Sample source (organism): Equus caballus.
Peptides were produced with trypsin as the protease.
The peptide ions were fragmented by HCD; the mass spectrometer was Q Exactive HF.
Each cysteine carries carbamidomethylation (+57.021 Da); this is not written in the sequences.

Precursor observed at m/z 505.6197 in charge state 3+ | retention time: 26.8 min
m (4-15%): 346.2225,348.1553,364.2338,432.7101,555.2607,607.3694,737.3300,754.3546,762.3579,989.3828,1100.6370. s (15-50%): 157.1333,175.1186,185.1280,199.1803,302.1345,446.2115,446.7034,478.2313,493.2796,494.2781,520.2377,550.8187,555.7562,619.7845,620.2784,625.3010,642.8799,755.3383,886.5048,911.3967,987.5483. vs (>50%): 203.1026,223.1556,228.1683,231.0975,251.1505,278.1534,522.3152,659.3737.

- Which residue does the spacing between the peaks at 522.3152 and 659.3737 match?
  The residue mass of histidine (H) is 137.0589, which matches the gap of 137.0585.

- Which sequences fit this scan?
  TEAILTNIHPLHR
P(correct): 99%
Other contenders: -

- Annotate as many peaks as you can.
  int(AI-CO) = 157.1333; y1+ = 175.1186; int(AI) = 185.1280; a2+ = 203.1026; int(IH-CO) = 223.1556; b2+ = 231.0975; int(IH) = 251.1505; b3+ = 302.1345; y8++ = 494.2781; y4+ = 522.3152; y9++ = 550.8187; y11++ = 642.8799; y5+ = 659.3737; y7+ = 886.5048; y8+ = 987.5483; y9+ = 1100.6370

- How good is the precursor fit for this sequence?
  The error is +0.5 ppm relative to the theoretical m/z of 505.6194.